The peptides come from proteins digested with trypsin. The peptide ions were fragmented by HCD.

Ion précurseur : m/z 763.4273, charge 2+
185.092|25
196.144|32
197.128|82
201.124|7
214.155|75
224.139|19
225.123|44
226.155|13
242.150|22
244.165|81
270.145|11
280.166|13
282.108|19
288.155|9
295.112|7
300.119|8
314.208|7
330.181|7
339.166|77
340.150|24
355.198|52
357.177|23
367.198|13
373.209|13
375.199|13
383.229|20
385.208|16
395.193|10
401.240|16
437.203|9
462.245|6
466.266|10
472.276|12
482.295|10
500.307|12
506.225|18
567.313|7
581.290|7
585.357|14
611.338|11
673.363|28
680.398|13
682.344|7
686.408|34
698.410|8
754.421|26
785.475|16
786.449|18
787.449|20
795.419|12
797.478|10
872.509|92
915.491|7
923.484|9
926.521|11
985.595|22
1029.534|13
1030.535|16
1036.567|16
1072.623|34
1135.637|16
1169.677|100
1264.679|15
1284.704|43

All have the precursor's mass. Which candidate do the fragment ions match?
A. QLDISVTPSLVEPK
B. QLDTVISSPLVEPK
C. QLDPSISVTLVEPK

Option C. Match counts for b and y ions: 8 for A, 8 for B and 13 for C.

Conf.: 99%
Annotated peaks: y2 (244.165); y3 (373.209); y4 (472.276); y5 (585.357); y6 (686.408); y7 (785.475); y8 (872.509); y9 (985.595); y10 (1072.623); y11 (1169.677); y12 (1284.704); b2 (242.150); b3 (357.177); y2-18 (226.155); y3-18 (355.198); b2-18 (224.139); b2-17 (225.123); b3-18 (339.166); b3-17 (340.150); b4-17 (437.203); b9-18 (923.484); b10-18 (1036.567); b11-18 (1135.637); b12-18 (1264.679); a2 (214.155); parent-18^2 (754.421); internal-PS (185.092); internal-SIS-18 (270.145); internal-DPS-18 (282.108); internal-SIS (288.155); internal-DPS (300.119); internal-VTL (314.208); internal-PSIS (385.208); internal-ISVT (401.240)
Looks chimeric with: ISFM[+15.9949]NEIANIAER/2 at m/z 762.38, with b2 (201.124); y3 (375.199); y6 (673.363); y7 (786.449); y8 (915.491); y9 (1029.534)